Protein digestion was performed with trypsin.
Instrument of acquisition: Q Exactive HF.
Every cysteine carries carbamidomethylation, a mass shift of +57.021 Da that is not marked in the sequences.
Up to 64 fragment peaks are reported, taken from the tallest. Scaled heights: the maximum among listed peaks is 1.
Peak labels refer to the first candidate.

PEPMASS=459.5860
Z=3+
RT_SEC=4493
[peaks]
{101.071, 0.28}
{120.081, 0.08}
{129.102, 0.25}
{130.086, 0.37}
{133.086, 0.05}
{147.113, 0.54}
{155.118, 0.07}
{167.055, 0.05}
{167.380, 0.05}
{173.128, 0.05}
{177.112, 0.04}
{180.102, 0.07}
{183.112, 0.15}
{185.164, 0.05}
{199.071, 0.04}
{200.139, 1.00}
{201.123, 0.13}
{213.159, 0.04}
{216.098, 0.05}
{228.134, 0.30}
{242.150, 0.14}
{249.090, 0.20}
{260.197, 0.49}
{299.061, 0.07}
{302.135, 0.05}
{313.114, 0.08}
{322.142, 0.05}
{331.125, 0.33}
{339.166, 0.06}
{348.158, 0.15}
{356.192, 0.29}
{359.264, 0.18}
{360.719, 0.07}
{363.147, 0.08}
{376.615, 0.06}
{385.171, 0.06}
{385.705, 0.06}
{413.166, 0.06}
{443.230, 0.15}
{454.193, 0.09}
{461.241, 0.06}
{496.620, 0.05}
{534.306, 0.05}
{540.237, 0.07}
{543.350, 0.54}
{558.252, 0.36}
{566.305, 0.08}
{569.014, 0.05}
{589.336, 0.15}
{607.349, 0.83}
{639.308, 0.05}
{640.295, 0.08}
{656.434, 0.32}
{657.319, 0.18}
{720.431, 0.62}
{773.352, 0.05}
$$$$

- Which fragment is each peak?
  147.113 is y1; 260.197 is y2; 359.264 is y3; 607.349 is y5; 720.431 is y6; 360.719 is y6²⁺; 228.134 is b2; 356.192 is b3; 558.252 is b5; 657.319 is b6; 129.102 is y1-H2O; 130.086 is y1-NH3; 543.350 is y5-CH4SO; 589.336 is y5-H2O; 656.434 is y6-CH4SO; 566.305 is y10-H2O²⁺; 339.166 is b3-NH3; 540.237 is b5-H2O; 639.308 is b6-H2O; 640.295 is b6-NH3; 200.139 is a2; 173.128 is internal TV-CO; 183.112 is internal TV-H2O; 185.164 is internal VL-CO; 201.123 is internal TV; 213.159 is internal VL; 216.098 is internal QS; 242.150 is internal LQ; 249.090 is internal M(+15.99)T; 302.135 is internal SDV; 313.114 is internal QSD-H2O; 331.125 is internal QSD; 348.158 is internal M(+15.99)TV; 461.241 is internal VLM(+15.99)T; 101.071 is imm(Q)

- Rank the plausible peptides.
  NLQSDVLM(+15.99)TVIK (prob. 0.99)

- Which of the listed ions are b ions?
  b2, b3, b5 and b6.

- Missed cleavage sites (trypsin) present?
  None.

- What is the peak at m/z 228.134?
  The ion observed at m/z 228.134 is b2. It represents the first 2 residues (NL), charge 1+.

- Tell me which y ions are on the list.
  y1, y2, y3, y5 and y6.